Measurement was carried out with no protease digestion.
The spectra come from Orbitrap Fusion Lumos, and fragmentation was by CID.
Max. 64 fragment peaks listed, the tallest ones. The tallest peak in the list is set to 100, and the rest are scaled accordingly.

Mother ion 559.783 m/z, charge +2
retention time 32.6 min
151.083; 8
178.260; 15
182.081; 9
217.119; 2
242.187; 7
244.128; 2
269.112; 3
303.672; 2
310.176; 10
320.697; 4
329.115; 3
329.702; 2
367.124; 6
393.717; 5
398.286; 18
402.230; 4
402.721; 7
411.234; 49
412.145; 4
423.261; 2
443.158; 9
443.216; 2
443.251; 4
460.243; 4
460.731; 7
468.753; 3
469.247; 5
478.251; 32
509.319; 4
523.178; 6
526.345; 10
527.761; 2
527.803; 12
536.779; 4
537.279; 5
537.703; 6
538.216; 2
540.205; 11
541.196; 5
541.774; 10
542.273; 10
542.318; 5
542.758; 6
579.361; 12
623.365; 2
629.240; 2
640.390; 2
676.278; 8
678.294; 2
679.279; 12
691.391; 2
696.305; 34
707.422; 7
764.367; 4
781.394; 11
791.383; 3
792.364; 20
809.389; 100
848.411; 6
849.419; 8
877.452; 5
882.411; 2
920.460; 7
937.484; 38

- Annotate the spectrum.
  {"182.081": "y1+", "310.176": "y2+", "423.261": "y3+", "579.361": "y4+", "707.422": "y5+", "411.234": "y6++", "468.753": "y7++", "412.145": "b4+", "540.205": "b5+", "696.305": "b6+", "809.389": "b7+", "937.484": "b8+", "469.247": "b8++", "402.721": "y6-NH3++", "523.178": "b5-NH3+", "678.294": "b6-H2O+", "679.279": "b6-NH3+", "791.383": "b7-H2O+", "792.364": "b7-NH3+", "920.460": "b8-NH3+", "460.243": "b8-H2O++", "460.731": "b8-NH3++", "781.394": "a7+", "242.187": "LK internal", "398.286": "RLK internal", "526.345": "QRLK internal"}

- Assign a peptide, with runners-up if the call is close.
  (-17.03)-QADNQRLKY 99%